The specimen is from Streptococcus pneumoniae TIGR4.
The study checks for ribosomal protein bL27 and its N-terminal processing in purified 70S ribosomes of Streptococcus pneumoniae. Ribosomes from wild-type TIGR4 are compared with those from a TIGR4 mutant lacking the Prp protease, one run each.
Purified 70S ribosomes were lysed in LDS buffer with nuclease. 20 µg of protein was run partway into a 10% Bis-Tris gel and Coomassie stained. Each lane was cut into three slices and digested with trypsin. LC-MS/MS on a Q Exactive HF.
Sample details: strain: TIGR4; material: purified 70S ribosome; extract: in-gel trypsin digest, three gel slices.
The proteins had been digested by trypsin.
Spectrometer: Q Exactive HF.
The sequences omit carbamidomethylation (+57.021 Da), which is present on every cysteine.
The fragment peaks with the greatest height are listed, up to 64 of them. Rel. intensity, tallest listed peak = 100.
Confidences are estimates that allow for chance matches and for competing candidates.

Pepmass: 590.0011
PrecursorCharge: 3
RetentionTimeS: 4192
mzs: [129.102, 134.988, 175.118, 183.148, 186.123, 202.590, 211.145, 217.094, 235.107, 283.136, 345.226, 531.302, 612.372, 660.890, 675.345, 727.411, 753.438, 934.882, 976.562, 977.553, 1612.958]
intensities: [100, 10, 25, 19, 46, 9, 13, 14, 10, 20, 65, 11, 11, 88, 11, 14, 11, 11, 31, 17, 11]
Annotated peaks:
  175.118 y1
  183.148 int PL-CO
  186.123 int GK
  211.145 int PL
  235.107 a2
  345.226 y3
  612.372 y11++
  660.890 y12++
  727.411 y7
  753.438 y14++
Interpretation: FDGKPLINRPVADGIR (confidence 0.90)
Mods: none
Monoisotopic mass: 1766.9792 Da
Precursor error: +1.3 ppm
Intensity explained: 55%
Protein match: PTS system, fructose specific IIABC components (SP_0877, A0A0H2UPH7)
Residues: 237-252